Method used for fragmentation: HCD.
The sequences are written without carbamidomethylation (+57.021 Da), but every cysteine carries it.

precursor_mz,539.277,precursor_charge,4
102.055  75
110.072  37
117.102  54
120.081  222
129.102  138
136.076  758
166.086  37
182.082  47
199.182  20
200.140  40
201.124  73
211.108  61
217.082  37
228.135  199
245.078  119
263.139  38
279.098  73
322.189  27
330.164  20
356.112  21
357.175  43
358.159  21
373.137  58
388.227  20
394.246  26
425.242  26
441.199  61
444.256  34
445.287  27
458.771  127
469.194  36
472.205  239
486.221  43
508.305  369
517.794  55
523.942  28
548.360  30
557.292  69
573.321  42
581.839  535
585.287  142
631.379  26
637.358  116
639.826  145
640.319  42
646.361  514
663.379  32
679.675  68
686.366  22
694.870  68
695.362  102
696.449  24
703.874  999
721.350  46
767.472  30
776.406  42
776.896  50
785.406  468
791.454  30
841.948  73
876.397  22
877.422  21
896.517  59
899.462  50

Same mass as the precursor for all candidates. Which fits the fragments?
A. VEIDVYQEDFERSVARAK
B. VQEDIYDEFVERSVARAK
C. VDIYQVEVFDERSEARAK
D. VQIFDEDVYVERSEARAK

B, that is, VQEDIYDEFVERSVARAK.

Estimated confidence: 99%
Ions assigned:
ion	m/z
y4	445.287
y7^2	394.246
y8^2	458.771
y9^2	508.305
y10^2	581.839
y10^3	388.227
y11^2	646.361
y12^2	703.874
y13^2	785.406
y13^3	523.942
y14^2	841.948
y15^2	899.462
b2	228.135
b3	357.175
b4	472.205
b5	585.287
y1-H2O	129.102
y2-NH3	201.124
y10-NH3^2	573.321
y11-H2O^2	637.358
y12-H2O^2	694.870
y12-NH3^2	695.362
y13-H2O^2	776.406
y13-NH3^2	776.896
b2-NH3	211.108
a2	200.140
a5	557.292
internal-ED-CO	217.082
internal-ED	245.078
internal-YD	279.098
internal-EDI	358.159
internal-QED	373.137
internal-QEDI	486.221
imm E	102.055
imm F	120.081
imm Y	136.076